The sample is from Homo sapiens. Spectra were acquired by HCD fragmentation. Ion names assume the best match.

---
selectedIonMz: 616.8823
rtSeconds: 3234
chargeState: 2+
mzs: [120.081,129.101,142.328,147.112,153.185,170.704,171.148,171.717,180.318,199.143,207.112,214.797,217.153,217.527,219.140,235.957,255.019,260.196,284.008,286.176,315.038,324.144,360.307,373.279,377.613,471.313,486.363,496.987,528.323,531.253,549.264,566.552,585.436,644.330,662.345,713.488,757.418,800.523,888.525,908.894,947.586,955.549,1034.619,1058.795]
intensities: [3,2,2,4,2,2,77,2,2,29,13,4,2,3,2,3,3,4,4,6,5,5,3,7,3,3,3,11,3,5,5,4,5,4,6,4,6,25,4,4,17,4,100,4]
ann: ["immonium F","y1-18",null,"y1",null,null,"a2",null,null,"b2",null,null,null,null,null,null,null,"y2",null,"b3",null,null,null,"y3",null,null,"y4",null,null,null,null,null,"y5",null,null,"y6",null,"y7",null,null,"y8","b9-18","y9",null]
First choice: VVSFSQVLLLK
Probability: 99%
Calculated monoisotopic mass: 1231.7540 Da | Matched intensity: 71% | Bonds covered: 9 of 10 | Taxon: Homo sapiens | Order not shown by the fragments: none